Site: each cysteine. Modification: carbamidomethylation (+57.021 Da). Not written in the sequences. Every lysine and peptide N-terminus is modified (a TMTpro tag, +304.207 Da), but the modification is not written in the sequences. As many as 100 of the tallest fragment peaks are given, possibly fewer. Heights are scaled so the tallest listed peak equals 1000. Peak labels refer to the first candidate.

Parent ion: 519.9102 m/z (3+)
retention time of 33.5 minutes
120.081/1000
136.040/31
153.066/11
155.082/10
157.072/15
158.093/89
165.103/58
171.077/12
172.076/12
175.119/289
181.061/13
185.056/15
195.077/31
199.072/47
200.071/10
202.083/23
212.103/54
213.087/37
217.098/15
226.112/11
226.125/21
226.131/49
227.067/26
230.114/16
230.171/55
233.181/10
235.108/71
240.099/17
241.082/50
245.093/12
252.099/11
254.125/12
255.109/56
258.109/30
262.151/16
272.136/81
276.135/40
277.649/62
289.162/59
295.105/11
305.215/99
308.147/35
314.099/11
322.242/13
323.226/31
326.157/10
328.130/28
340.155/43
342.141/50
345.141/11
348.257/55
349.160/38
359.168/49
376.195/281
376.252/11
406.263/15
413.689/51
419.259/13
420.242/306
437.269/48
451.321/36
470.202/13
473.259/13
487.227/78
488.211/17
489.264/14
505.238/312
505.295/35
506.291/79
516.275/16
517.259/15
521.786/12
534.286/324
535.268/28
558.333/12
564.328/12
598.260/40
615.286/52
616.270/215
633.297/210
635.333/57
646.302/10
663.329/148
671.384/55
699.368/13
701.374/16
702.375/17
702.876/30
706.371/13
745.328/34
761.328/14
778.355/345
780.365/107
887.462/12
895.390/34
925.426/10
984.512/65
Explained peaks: y1 (175.119), y2 (289.162), y3 (376.195), y4 (505.238), y5 (633.297), y6 (780.365), y7 (895.390), b1 (420.242), b2 (534.286), b3 (663.329), b4 (778.355), b5 (925.426), y1-NH3 (158.093), y2-NH3 (272.136), y3-NH3 (359.168), y4-H2O (487.227), y4-NH3 (488.211), y5-H2O (615.286), y5-NH3 (616.270), y5-H2O^2 (308.147), b2-H2O (516.275), b2-NH3 (517.259), b3-NH3 (646.302), b4-NH3 (761.328), a2 (506.291), a3 (635.333), internal-SN (202.083), internal-QE-CO (230.114), internal-QE-H2O (240.099), internal-QE (258.109), internal-FQ (276.135), internal-QES (345.141), imm(F) (120.081), intact tag (305.215)
Assignment: DNEDFQESNR - confident
PTMs: only the fixed ones
Chemical formula: C57[13C]7H97N17[15N]2O26
Calculated mass: 1556.7028 Da
Precursor mass error: +3.8 ppm
Matched intensity: 72%
Backbone bonds with an ion: 9 of 9
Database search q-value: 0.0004
From protein: Ceruloplasmin (Cp, P13635)
Organism: Rattus norvegicus
Precursor neutral mass: 1556.709 Da

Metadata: Source organism: Rattus norvegicus. Sample details: material: whole brain. Enzyme: trypsin. MS2 spectra: HCD, acquired on Orbitrap Fusion.